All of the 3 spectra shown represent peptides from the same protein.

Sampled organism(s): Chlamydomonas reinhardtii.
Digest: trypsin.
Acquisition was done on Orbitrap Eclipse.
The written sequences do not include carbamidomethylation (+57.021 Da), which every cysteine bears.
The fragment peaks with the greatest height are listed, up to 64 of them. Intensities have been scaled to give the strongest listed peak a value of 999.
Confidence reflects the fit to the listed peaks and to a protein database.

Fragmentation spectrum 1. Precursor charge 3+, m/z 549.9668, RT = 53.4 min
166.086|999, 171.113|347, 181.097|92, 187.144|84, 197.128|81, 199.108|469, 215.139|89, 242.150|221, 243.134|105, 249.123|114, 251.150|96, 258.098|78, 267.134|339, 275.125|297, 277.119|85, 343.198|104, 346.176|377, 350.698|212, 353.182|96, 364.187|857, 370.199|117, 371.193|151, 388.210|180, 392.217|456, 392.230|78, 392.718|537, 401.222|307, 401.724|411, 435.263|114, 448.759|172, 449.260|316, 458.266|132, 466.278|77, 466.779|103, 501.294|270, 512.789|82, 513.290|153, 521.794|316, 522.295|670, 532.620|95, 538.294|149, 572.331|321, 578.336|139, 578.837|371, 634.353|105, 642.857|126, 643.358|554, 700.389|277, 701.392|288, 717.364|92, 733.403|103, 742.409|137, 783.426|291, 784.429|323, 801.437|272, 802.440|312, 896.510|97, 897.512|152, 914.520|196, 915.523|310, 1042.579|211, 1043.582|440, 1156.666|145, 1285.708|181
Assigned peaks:
m/z 166.086: y1
m/z 267.134: y2
m/z 364.187: y3
m/z 275.125: b2
m/z 388.210: b3
m/z 501.294: b4
m/z 251.150: b4^2
m/z 572.331: b5
m/z 700.389: b6
m/z 350.698: b6^2
m/z 801.437: b7
m/z 401.222: b7^2
m/z 914.520: b8
m/z 1042.579: b9
m/z 521.794: b9^2
m/z 578.336: b10^2
m/z 642.857: b11^2
m/z 249.123: y2-H2O
m/z 346.176: y3-H2O
m/z 370.199: b3-H2O
m/z 783.426: b7-H2O
m/z 392.217: b7-H2O^2
m/z 896.510: b8-H2O
m/z 448.759: b8-H2O^2
m/z 512.789: b9-H2O^2
m/z 171.113: internal-PT-CO
m/z 181.097: internal-PT-H2O
m/z 187.144: internal-TL-CO
m/z 197.128: internal-TL-H2O
m/z 199.108: internal-PT
m/z 215.139: internal-TL
m/z 242.150: internal-LQ
m/z 243.134: internal-IE
m/z 343.198: internal-QTL
m/z 353.182: internal-QIE-H2O
m/z 371.193: internal-QIE
Rank 1: HHLLAQTLQIEPTF (0.99)

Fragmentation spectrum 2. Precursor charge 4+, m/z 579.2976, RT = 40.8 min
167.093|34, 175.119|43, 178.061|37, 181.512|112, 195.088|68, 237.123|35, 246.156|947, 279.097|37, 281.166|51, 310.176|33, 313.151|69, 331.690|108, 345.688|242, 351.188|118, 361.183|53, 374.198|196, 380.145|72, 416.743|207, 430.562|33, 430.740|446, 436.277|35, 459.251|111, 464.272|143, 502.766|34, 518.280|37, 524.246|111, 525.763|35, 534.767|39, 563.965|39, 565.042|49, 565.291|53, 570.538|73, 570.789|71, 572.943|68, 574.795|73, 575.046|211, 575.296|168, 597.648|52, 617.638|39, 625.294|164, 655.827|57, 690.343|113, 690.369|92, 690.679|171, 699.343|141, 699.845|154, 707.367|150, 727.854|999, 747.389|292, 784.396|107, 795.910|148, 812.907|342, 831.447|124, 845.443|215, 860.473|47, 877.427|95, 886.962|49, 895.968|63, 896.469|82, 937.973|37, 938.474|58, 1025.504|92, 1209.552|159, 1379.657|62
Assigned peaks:
m/z 175.119: y1
m/z 246.156: y2
m/z 361.183: y3
m/z 524.246: y4
m/z 625.294: y5
m/z 313.151: y5^2
m/z 1025.504: y9
m/z 655.827: y11^2
m/z 699.343: y12^2
m/z 727.854: y13^2
m/z 784.396: y14^2
m/z 812.907: y15^2
m/z 877.427: y16^2
m/z 617.638: y17^3
m/z 707.367: y19^3
m/z 565.042: y20^4
m/z 195.088: b2
m/z 351.188: b3
m/z 464.272: b4
m/z 281.166: b5^2
m/z 690.369: b6
m/z 345.688: b6^2
m/z 747.389: b7
m/z 374.198: b7^2
m/z 860.473: b8
m/z 430.740: b8^2
m/z 459.251: b9^2
m/z 502.766: b10^2
m/z 430.562: b12^3
m/z 795.910: b15^2
m/z 845.443: b16^2
m/z 563.965: b16^3
m/z 895.968: b17^2
m/z 597.648: b17^3
m/z 690.343: b19^3
m/z 1379.657: y12-H2O
m/z 886.962: b17-H2O^2
m/z 167.093: a2
m/z 436.277: a4
m/z 574.795: precursor-H2O^4
m/z 575.046: precursor-NH3^4
m/z 279.097: internal-YD
m/z 380.145: internal-TYD
m/z 565.291: y20^4 iso1
m/z 575.296: precursor-NH3^4 iso1
m/z 690.679: b19^3 iso1
m/z 699.845: y12^2 iso1
m/z 896.469: b17^2 iso1
Rank 1: GHRLPEGLGSERPFGVTYDAR (0.99)

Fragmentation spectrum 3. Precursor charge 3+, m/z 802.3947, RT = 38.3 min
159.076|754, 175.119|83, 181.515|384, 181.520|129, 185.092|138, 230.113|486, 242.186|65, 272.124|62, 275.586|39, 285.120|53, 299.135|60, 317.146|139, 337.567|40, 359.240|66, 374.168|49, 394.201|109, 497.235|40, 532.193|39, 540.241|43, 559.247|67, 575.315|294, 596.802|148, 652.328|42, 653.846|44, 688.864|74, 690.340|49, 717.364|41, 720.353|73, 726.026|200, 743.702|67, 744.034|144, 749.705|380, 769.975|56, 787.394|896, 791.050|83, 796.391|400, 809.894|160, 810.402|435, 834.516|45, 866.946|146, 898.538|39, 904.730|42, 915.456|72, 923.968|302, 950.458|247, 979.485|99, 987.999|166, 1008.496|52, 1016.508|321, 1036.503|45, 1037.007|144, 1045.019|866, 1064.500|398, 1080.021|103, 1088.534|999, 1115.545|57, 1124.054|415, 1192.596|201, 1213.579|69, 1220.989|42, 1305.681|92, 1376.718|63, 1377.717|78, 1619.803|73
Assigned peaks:
m/z 175.119: y1
m/z 359.240: y3
m/z 575.315: y5
m/z 690.340: y6
m/z 787.394: y7
m/z 394.201: y7^2
m/z 950.458: y8
m/z 1064.500: y9
m/z 1192.596: y10
m/z 596.802: y10^2
m/z 1305.681: y11
m/z 1376.718: y12
m/z 688.864: y12^2
m/z 1619.803: y14
m/z 810.402: y14^2
m/z 866.946: y15^2
m/z 923.968: y16^2
m/z 987.999: y17^2
m/z 1016.508: y18^2
m/z 1045.019: y19^2
m/z 1088.534: y20^2
m/z 726.026: y20^3
m/z 1124.054: y21^2
m/z 749.705: y21^3
m/z 159.076: b2
m/z 230.113: b3
m/z 317.146: b4
m/z 374.168: b5
m/z 559.247: b7
m/z 1213.579: b13
m/z 809.894: b16^2
m/z 915.456: y16-NH3^2
m/z 979.485: y17-NH3^2
m/z 1036.503: y19-NH3^2
m/z 1080.021: y20-NH3^2
m/z 1115.545: y21-NH3^2
m/z 299.135: b4-H2O
m/z 796.391: precursor-H2O^3
m/z 242.186: internal-LK
m/z 1377.717: y12 iso1
Rank 1: SAASGGQNINEALKNYPDSELAR (0.99)

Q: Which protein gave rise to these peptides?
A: EFHB C-terminal EF-hand domain-containing protein (CHLRE_18g749947v5, A0A2K3CNK8).

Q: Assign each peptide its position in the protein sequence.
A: SAASGGQNINEALKNYPDSELAR (70-92), GHRLPEGLGSERPFGVTYDAR (117-137), HHLLAQTLQIEPTF (429-442).

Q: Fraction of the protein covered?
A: Of 442 residues, they cover 58 (13%).